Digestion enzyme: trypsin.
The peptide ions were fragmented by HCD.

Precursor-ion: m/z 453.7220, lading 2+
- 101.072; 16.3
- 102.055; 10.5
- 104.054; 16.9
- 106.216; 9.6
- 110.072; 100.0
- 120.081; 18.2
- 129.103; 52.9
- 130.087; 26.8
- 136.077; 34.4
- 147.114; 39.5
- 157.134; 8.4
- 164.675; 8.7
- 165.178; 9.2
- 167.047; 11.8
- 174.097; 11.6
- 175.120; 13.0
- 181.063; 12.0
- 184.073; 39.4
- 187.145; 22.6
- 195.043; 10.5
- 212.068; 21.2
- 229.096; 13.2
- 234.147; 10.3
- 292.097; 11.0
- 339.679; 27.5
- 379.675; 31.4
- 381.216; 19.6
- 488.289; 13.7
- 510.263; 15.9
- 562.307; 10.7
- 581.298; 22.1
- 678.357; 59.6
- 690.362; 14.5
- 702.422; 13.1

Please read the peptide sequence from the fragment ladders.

The precursor m/z of 453.7220 at charge 2+ translates to a neutral mass of 905.429 Da.

From the C-terminus, the y series, with water plus one proton (19.018) as its origin:
y1 147.114: +128.096 = K
y3 381.216: +234.102 = a gap, perhaps A + Y, or F + S, or H + P
y4 510.263: +129.047 = E
y5 581.298: +71.035 = A
y6 678.357: +97.059 = P
Last y -> MH+ (whole peptide): 228.08 = a gap, perhaps M + P, or N + N

What the steps support is <gap 228.08>PAE<gap 234.102>K; they leave the rest open.

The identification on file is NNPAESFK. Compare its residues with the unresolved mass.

The gap of 228.08 is NN, calculated 228.086.
The gap of 234.102 is SF, calculated 234.100.
Peptide mass: 905.424 Da (calculated).

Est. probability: 99%
Ion assignments: 102.055 imm. E, 120.081 imm. F, 129.103 y1-H2O, 130.087 y1-NH3, 147.114 y1, 212.068 b2-NH3, 229.096 b2, 339.679 y6++, 381.216 y3, 510.263 y4, 581.298 y5, 678.357 y6